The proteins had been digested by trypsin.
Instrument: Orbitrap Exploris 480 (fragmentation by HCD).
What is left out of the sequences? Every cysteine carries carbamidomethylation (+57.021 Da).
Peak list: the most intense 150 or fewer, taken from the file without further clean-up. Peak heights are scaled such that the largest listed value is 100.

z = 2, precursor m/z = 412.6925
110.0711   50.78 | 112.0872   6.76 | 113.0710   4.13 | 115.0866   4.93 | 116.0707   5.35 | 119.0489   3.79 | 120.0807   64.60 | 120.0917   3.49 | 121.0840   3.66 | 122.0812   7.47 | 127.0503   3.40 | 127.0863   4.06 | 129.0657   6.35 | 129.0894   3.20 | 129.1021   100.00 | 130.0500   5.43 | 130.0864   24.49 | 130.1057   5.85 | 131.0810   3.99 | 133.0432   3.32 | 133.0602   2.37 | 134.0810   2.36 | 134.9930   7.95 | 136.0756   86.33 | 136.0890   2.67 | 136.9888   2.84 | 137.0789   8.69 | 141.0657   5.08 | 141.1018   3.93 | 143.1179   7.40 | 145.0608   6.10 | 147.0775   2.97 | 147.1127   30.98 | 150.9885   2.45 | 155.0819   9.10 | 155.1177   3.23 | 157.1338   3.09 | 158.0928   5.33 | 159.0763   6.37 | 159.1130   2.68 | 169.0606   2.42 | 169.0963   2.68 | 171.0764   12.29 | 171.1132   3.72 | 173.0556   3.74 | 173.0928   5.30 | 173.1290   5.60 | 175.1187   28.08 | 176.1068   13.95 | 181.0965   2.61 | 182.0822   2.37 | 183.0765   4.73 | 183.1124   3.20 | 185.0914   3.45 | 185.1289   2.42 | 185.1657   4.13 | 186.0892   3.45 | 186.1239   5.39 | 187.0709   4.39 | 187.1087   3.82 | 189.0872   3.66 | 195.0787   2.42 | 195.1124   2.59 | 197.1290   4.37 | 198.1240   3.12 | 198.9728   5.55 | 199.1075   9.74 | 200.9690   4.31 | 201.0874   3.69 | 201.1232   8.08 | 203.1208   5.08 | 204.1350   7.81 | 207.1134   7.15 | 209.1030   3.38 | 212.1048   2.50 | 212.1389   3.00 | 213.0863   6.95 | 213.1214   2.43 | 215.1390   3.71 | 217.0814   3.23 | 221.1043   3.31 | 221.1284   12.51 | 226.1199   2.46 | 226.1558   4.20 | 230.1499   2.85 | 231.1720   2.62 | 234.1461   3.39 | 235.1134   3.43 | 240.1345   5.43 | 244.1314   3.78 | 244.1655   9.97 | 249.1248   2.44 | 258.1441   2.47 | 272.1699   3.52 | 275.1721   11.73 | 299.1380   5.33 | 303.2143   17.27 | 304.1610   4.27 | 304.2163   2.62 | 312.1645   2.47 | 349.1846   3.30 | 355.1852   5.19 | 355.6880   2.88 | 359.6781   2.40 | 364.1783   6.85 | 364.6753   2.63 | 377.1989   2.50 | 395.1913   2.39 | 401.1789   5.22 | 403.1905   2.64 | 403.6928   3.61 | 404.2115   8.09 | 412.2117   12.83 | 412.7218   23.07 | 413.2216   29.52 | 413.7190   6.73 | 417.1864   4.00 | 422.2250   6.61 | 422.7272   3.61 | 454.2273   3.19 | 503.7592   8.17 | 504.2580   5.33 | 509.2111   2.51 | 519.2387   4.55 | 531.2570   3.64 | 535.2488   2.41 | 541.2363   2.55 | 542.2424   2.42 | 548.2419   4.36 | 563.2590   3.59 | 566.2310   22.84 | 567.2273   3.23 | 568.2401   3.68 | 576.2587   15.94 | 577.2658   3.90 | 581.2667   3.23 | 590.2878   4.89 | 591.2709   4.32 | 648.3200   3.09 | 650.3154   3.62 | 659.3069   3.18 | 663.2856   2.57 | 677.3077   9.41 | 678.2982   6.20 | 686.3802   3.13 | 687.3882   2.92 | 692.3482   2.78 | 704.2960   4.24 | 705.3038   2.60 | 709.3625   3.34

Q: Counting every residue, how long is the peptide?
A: Peptide length = 8 residues.

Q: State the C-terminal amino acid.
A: That is lysine (K).

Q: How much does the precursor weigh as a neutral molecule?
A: It is 823.370 Da, since (m/z − 1.00728) × 2 gives that value.

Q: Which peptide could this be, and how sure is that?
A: FTGN[+0.9840]EAGK
Estimated confidence: high

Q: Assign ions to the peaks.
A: 120.0807 [immonium F] | 121.0840 [immonium F 13C] | 129.1021 [y1-H2O] | 130.0864 [y1-NH3] | 130.1057 [y1-H2O 13C] | 147.1127 [y1] | 186.1239 [y2-H2O] | 187.1087 [y2-NH3] | 204.1350 [y2] | 221.1284 [a2] | 249.1248 [b2] | 258.1441 [y3-NH3] | 275.1721 [y3] | 403.6928 [p-H2O++] | 404.2115 [y4] | 519.2387 [y5] | 576.2587 [y6] | 577.2658 [y6 13C] | 659.3069 [y7-H2O] | 677.3077 [y7]

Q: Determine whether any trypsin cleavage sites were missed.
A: Missed cleavages: none.

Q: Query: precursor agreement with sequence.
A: Taking 412.6929 as the calculated m/z, the error equals -0.9 ppm.

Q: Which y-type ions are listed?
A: y1, y2, y3, y4, y5, y6 and y7.